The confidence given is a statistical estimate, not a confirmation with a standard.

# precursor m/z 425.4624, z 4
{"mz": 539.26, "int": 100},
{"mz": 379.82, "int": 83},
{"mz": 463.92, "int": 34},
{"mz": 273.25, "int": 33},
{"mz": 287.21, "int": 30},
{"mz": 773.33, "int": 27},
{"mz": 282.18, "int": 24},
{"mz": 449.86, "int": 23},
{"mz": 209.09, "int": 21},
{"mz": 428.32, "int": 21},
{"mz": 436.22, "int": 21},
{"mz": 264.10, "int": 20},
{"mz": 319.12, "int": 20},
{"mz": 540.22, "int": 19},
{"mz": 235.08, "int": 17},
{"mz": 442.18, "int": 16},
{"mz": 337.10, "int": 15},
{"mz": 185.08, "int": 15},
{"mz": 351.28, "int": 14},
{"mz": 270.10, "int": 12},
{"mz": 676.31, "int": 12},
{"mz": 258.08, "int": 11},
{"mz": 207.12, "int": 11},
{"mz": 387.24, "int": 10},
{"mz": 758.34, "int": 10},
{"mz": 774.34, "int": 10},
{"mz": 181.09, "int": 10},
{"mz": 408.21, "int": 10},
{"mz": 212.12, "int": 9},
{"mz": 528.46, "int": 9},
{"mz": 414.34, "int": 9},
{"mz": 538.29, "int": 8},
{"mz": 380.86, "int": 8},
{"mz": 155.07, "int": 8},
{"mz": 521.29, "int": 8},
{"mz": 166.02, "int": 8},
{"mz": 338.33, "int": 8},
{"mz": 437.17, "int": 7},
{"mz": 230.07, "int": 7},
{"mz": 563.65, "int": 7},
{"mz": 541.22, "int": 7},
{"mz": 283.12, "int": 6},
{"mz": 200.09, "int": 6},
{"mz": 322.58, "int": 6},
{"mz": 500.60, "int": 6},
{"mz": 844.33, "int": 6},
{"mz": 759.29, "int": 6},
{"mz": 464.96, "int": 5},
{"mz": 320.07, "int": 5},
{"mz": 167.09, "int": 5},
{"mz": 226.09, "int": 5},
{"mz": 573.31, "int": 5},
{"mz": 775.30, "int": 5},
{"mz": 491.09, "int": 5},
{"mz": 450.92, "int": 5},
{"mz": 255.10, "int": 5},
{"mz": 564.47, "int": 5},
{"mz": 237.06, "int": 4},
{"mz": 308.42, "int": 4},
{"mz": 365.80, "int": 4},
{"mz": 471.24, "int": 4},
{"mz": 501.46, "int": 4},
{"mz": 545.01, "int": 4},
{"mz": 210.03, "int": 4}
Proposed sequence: HAQVHAGGPAPHPC[+57.0215]PR[+10.0083]
Reliability: 99%
Calculated monoisotopic mass: 1697.8196 Da | Precursor error: +0.5 ppm | Cleavages seen: 14 of 15 | Protein match: Zinc finger protein 579 (ZNF579, Q8NAF0) | Protein positions: 430-445 | Species: Homo sapiens | Residues the ladder does not order: H1-A2
Marked peaks: 181.09 (a2), 185.08 (y1), 209.09 (b2), 264.10 (y2-H2O), 270.10 (y4++), 282.18 (y2), 287.21 (b5++), 319.12 (b3-H2O), 337.10 (b3), 351.28 (b7++), 379.82 (b8++), 387.24 (y6++), 408.21 (a4), 428.32 (b9++), 436.22 (b4), 437.17 (b4 13C), 442.18 (y3), 463.92 (b10++), 471.24 (y8++), 528.46 (y10++), 539.26 (y4), 540.22 (y4 13C), 573.31 (b5), 676.31 (y5), 758.34 (b8), 759.29 (b8 13C), 773.33 (y6), 774.34 (y6 13C), 844.33 (y7)

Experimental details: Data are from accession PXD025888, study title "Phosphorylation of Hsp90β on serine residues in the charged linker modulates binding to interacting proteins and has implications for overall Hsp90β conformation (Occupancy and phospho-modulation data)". The sample derives from Homo sapiens. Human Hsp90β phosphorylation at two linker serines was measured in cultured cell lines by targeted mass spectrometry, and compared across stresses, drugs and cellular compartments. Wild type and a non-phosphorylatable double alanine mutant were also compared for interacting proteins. Acquisition was done on Orbitrap Fusion. Fragment masses are of low resolution, good to about 0.5 m/z.